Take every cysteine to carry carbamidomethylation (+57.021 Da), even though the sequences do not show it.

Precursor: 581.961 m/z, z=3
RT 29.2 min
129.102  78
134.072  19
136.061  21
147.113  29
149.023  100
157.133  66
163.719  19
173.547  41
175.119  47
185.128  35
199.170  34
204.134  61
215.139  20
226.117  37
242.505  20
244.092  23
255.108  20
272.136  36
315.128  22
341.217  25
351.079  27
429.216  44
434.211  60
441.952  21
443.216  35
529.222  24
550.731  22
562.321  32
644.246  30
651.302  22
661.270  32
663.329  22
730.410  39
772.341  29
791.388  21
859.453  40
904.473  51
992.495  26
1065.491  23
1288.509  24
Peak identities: y1 +K at 147.11, y2 +G at 204.13, y7 at 730.41, y8 +E at 859.45, b2 +DR at 272.14, b4 +PC at 529.22, b5 +D at 644.25, b6 +K at 772.34, b7++ +L at 443.22, y1-H2O at 129.10, b2-NH3 at 255.11, b7-H2O++ at 434.21, internal NEA at 315.13
Hits:
1. DRPCDKLEINEAVGK (prob. 99%)
Modified residues: only the fixed ones
Chemical formula: C72H122N22O26S
Intensity explained: 37%
Bond coverage: 8 of 14
Observed mass: 1742.861 Da

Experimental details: Peptides were generated by digestion with trypsin. Instrument used: Orbitrap Fusion.